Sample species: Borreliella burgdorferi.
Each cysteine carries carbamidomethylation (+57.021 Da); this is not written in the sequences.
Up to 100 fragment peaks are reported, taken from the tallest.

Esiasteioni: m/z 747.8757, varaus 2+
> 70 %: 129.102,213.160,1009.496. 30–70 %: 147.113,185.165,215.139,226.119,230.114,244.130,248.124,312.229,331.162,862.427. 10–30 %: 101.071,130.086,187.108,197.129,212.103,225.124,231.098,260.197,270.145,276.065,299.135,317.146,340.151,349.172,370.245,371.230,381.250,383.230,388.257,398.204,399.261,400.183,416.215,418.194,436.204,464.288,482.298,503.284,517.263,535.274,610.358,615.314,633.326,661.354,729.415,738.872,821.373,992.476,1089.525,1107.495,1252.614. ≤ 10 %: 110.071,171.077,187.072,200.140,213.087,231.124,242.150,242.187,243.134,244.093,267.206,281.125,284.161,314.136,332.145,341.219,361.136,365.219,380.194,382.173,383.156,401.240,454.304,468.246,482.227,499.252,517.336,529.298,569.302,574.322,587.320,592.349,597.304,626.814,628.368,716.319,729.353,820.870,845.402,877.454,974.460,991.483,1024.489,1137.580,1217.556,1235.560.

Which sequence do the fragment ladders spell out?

The precursor, m/z 747.8757 with charge state 2+, has neutral mass 1493.737 Da.

y ladder as read from the C-terminus, with water plus a proton (19.018) as the base:
y1 147.113: +128.095 = K
y2 260.197: +113.084 = L/I
y3 388.257: +128.060 = Q
y4 503.284: +115.027 = maybe D
y5 574.322: +71.038 = A
y6 661.354: +87.032 = S
y8 862.427: +201.073 = tentatively N + S, order unknown
y9 1009.496: +147.069 = F
y10 1137.580: +128.084 = K
y11 1252.614: +115.034 = D
Difference between MH+ and the last y ion: 242.13 = tentatively E + L/I, or K + N, order unknown

b series, read from the N-terminus, starting from a proton (1.007):
b2 243.134: +242.127 = tentatively E + L/I, or K + N, order unknown
b? 633.326: +390.192 = residues not identified by this step
b? 992.476: +359.150 = residues not identified by this step
b? 1107.495: +115.019 = maybe D
b? 1235.560: +128.065 = Q
Beyond the last b ion, up to the whole peptide (MH+, less water): 241.17 = tentatively K + L/I, order unknown

The steps fix (242.127 Da)DKF(201.073 Da)SA(115.019 Da)QLK, where a mass stands for residues that they leave open. Leu and Ile weigh the same, so both are written L.

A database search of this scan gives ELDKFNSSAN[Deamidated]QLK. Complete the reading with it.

242.127 Da is EL, whose residues add up to 242.127.
201.073 Da is NS, whose residues add up to 201.075.
115.019 Da is N[Deamidated], whose residues add up to 115.027.
Its calculated mass is 1493.736 Da, and the precursor gives 1493.737.

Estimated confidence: 99%
Marked peaks:
  101.071 Q immonium
  129.102 y1-H2O
  130.086 y1-NH3
  147.113 y1
  215.139 a2
  225.124 b2-H2O
  242.187 y2-H2O
  243.134 b2
  260.197 y2
  340.151 b3-H2O
  361.136 SSAN[Deamidated] internal
  370.245 y3-H2O
  371.230 y3-NH3
  388.257 y3
  468.246 b4-H2O
  503.284 y4
  569.302 y10(2+)
  574.322 y5
  615.314 b5-H2O
  626.814 y11(2+)
  633.326 b5
  661.354 y6
  729.353 b6-H2O
  738.872 precursor-H2O(2+)
  845.402 y8-NH3
  862.427 y8
  974.460 b9-H2O
  991.483 y9-H2O
  992.476 b9
  1009.496 y9
  1107.495 b10
  1137.580 y10
  1217.556 b11-H2O
  1235.560 b11
  1252.614 y11